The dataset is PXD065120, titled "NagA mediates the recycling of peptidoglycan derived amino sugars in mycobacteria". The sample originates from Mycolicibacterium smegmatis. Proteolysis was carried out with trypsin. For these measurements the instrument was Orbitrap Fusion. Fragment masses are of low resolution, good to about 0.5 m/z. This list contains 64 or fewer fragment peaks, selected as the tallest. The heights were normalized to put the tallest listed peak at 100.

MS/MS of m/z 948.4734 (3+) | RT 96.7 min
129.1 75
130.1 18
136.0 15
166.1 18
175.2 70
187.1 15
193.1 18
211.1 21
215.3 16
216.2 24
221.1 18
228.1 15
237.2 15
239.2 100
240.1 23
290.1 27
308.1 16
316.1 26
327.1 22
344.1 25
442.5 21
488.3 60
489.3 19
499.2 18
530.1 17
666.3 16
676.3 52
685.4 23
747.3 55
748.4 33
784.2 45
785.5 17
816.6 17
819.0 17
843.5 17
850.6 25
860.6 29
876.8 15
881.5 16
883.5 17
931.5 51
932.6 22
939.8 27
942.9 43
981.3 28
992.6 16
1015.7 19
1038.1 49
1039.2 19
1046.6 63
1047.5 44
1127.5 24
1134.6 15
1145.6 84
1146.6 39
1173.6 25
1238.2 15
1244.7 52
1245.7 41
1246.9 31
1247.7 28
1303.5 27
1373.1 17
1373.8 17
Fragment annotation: y1 at 175.2 | a2 at 211.1 | b2-18 at 221.1 | b2 at 239.2 | y2 at 290.1 | b8^2 at 442.5 | y4 at 488.3 | y4 M+1 at 489.3 | b4 at 499.2 | y15^3 at 530.1 | y6 at 676.3 | b6 at 685.4 | y7 at 747.3 | y7 M+1 at 748.4 | y15-18^2 at 785.5 | y8-17 at 843.5 | y8 at 860.6 | b8 at 883.5 | y9 at 931.5 | y9 M+1 at 932.6 | y18^2 at 981.3 | b18^2 at 992.6 | y10 at 1046.6 | y10 M+1 at 1047.5 | b10 or y11-18 at 1127.5 | y11 at 1145.6 | y11 M+1 at 1146.6 | y12 at 1244.7 | y12 M+1 at 1245.7 | y24^2 at 1303.5
Candidates, best first:
  HTIFGEVVDEESQKVVDAIASTPTDR - almost certain
Chemical formula: C122H195N33O45 | Monoisotopic mass: 2842.3985 Da | Precursor error: -0.0 ppm | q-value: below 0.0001 | Species: Mycolicibacterium smegmatis | Observed mass: 2842.398 Da | Order not shown by the fragments: H1-T2, I3-F4, G5-E6, D9-E11, S12-K14, S21-T22, P23-T24